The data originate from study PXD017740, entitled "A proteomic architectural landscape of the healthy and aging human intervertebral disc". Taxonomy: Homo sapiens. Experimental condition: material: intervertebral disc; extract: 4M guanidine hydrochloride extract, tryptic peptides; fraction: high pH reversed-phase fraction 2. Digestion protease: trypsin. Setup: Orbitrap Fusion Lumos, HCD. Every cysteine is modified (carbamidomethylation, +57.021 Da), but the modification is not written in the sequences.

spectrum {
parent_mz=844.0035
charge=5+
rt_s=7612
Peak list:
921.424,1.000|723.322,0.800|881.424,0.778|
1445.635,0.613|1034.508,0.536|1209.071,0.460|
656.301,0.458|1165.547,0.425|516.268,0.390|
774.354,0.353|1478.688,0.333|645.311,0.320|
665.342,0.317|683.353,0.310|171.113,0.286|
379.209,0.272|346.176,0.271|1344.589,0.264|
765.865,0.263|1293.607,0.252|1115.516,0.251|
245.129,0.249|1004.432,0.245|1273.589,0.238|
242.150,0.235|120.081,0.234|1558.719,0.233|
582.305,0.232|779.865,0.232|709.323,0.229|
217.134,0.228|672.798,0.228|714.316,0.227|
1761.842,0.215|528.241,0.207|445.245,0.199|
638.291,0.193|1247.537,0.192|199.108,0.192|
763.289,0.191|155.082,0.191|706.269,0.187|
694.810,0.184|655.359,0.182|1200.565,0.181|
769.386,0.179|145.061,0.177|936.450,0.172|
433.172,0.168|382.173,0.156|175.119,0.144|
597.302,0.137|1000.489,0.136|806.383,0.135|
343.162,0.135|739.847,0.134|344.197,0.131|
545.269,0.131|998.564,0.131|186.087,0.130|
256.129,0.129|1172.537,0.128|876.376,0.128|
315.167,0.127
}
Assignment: TPFVTHPGYDTGN[Deamidated]GIQLPGTSGQQPSVGQQMIFEEHGFR
Certainty: strong
Other contenders: none in contention
PTMs: deamidation on N13; Elemental formula: C186H275N51O60S; Precursor mass error: +1.3 ppm; Intensity explained: 80%; Cleavages seen: 22 of 38; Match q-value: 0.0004; From protein: Fibronectin (FN1, P02751); Position in protein: 2111-2149; Measured neutral mass: 4214.981 Da; Residues the ladder does not order: T1-P2, T5-H6, P7-Y9, T11-G12, Q16-L17, P18-Q24, P25-V27, G28-Q29, G37-F38
Peak identities:
120.081,imm F
145.061,internal-SG
155.082,internal-PG
171.113,a2
175.119,y1
186.087,internal-GQ
199.108,b2
217.134,internal-PF-CO
242.150,internal-IQ
245.129,internal-PF
256.129,internal-PGT
343.162,internal-GN[Deamidated]GI
344.197,internal-PFV
346.176,b3
379.209,y3
433.172,internal-PGYD
445.245,b4
516.268,y4
528.241,internal-PGTSGQ
582.305,internal-PFVTH
597.302,internal-PSVGQQ
645.311,y5
655.359,a6
665.342,b6-H2O
683.353,b6
694.810,b13^2+
714.316,b14-H2O^2+
723.322,b14^2+
739.847,y12^2+
774.354,y6
779.865,b15^2+
806.383,y22^3+
881.424,y15^2+
921.424,y7
936.450,y16-H2O^2+
1000.489,b9
1034.508,y8
1115.516,b10
1165.547,y9
1200.565,y22-NH3^2+
1209.071,y22^2+
1273.589,b12
1293.607,y10
1445.635,b14
1478.688,y12
1558.719,b15
1761.842,y15